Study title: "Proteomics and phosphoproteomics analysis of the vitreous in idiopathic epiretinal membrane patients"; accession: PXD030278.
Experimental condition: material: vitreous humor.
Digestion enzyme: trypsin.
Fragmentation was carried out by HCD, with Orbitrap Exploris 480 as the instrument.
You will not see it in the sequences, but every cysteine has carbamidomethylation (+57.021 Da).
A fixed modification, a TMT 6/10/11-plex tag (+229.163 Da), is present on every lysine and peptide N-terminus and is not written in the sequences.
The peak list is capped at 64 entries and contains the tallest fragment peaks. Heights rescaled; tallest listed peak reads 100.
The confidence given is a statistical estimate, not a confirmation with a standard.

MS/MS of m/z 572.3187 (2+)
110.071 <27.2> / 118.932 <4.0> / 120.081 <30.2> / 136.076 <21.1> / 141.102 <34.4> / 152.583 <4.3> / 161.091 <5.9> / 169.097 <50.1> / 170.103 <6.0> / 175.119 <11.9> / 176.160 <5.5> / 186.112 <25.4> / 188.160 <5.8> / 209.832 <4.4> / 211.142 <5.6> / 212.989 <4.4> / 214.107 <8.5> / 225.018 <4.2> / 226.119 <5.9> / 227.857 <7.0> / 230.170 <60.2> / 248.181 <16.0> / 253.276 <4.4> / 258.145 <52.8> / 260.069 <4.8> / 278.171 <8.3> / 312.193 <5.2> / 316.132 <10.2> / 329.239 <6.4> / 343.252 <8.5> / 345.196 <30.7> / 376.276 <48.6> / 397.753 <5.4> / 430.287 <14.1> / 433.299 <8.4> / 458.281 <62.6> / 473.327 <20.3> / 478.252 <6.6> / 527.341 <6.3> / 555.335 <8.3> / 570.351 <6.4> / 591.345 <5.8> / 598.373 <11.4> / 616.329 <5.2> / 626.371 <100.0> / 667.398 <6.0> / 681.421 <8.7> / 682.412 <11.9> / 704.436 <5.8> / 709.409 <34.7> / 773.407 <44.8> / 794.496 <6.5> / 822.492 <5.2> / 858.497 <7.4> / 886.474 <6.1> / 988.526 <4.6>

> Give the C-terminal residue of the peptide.
That is alanine (A).

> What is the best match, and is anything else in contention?
* DIPAM[+15.9949]LPAA - 99%

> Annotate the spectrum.
161.09 (y2), 230.17 (intact tag), 258.15 (y3), 316.13 (internal PAM[+15.9949]), 345.20 (b1), 430.29 (a2), 458.28 (b2), 527.34 (a3), 555.34 (b3), 598.37 (a4), 626.37 (b4), 709.41 (b5-CH4SO), 773.41 (b5), 822.49 (b6-CH4SO)